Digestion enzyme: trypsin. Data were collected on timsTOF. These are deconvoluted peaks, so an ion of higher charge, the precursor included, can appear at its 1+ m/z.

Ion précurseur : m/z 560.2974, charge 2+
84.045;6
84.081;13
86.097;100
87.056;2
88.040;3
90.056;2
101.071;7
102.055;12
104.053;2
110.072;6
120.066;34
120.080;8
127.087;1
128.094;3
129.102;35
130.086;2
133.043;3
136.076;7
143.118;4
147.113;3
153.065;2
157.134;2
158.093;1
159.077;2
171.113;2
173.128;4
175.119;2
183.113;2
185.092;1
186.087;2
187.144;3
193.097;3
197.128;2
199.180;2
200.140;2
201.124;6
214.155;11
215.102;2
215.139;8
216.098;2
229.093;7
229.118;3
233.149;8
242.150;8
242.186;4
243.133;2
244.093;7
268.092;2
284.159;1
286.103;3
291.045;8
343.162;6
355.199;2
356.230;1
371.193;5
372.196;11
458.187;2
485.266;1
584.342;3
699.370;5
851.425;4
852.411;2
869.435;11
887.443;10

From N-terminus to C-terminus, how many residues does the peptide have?
Its length is 10 residues.

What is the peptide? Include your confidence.
IKNEVDSTLT (confident)

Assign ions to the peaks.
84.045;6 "immonium E-H2O"
84.081;13 "immonium K-NH3"
86.097;100 "immonium L/I"
87.056;2 "immonium N"
88.040;3 "immonium D"
90.056;2 "unknown"
101.071;7 "unknown"
102.055;12 "y1-H2O"
104.053;2 "unknown"
110.072;6 "unknown"
120.066;34 "y1"
120.080;8 "unknown"
127.087;1 "unknown"
128.094;3 "unknown"
129.102;35 "unknown"
130.086;2 "unknown"
133.043;3 "unknown"
136.076;7 "unknown"
143.118;4 "unknown"
147.113;3 "unknown"
153.065;2 "unknown"
157.134;2 "unknown"
158.093;1 "unknown"
159.077;2 "unknown"
171.113;2 "unknown"
173.128;4 "unknown"
175.119;2 "unknown"
183.113;2 "unknown"
185.092;1 "unknown"
186.087;2 "unknown"
187.144;3 "unknown"
193.097;3 "unknown"
197.128;2 "unknown"
199.180;2 "unknown"
200.140;2 "unknown"
201.124;6 "internal EV-CO"
214.155;11 "unknown"
215.102;2 "internal VD"
215.139;8 "y2-H2O"
216.098;2 "internal NE-CO"
229.093;7 "unknown"
229.118;3 "internal EV"
233.149;8 "y2"
242.150;8 "unknown"
242.186;4 "b2"
243.133;2 "unknown"
244.093;7 "internal NE"
268.092;2 "unknown"
284.159;1 "b5-NH3^2"
286.103;3 "unknown"
291.045;8 "unknown"
343.162;6 "internal NEV"
355.199;2 "unknown"
356.230;1 "b3"
371.193;5 "unknown"
372.196;11 "unknown"
458.187;2 "internal NEVD"
485.266;1 "b4"
584.342;3 "b5"
699.370;5 "b6"
851.425;4 "unknown"
852.411;2 "unknown"
869.435;11 "b8-H2O"
887.443;10 "b8"

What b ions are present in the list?
b2, b3, b4, b5, b6 and b8.

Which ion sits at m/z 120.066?
The signal at m/z 120.066 corresponds to y1, namely the last residue (T), charge 1+.

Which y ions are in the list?
y1 and y2.